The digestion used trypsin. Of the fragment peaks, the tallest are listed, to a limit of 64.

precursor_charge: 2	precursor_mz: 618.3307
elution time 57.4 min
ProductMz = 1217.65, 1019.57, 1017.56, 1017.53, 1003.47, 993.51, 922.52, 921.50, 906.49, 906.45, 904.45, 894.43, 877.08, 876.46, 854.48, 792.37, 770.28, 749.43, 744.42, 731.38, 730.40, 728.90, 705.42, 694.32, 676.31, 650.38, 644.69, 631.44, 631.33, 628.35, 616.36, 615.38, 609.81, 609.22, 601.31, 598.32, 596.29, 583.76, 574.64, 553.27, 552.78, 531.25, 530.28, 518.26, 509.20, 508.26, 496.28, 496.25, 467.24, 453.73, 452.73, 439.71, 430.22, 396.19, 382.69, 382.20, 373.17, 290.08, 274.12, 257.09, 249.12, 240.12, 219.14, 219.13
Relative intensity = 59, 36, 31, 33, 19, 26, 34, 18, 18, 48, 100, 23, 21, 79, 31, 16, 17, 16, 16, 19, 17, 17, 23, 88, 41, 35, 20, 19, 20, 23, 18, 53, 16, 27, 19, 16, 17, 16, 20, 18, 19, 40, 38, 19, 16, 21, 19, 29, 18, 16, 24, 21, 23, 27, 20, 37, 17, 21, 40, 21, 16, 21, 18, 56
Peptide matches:
  LC[+57.0215]EKYPIISI, probability 99%
Modified residues: carbamidomethylation on C2 | Formula: C57H94N12O16S | Calculated monoisotopic mass: 1234.6631 Da | Share of listed intensity explained: 32% | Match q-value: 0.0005 | Precursor neutral mass: 1234.647 Da
Interpreted peaks: y2 at 219.14; b2 at 274.12; b6(2+) at 396.19; b7(2+) at 452.73; internal EKYP at 518.26; b4 at 531.25; b9(2+) at 552.78; y9-17(2+) at 553.27; b5-18 at 676.31; b5 at 694.32; y6 at 705.42; a7 at 876.46; b7 at 904.45; b8 at 1017.56